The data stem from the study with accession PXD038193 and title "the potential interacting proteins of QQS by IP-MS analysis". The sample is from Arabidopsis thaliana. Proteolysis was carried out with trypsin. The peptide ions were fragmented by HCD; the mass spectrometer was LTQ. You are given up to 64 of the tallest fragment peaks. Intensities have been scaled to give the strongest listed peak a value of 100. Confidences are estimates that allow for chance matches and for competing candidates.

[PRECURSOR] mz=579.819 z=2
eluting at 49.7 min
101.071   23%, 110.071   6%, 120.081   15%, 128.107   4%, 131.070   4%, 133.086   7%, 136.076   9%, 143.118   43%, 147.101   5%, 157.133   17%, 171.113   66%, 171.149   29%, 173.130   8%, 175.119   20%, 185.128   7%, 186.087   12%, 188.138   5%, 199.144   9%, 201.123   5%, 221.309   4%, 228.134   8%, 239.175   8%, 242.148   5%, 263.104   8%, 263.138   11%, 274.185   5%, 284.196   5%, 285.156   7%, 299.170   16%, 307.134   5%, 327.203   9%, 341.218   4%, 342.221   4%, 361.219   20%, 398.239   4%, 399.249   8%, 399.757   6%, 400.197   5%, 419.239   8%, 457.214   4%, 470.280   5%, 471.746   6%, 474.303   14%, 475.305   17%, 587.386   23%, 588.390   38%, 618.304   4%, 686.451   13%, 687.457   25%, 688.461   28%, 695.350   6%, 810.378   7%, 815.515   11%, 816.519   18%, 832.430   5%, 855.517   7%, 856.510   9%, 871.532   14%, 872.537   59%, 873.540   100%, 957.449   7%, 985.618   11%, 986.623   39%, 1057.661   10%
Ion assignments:
263.138: y2 +PF
400.197: y3 +H
618.304: y5 +AF
832.430: y7 +LT
199.144: b2 +VV
327.203: b3 +Q
471.746: y8-18^2+
171.149: a2
101.071: imm(Q)
110.071: imm(H)
120.081: imm(F)
Ranking: {"VVQLTAFHPF": "55%", "something else": "45%"}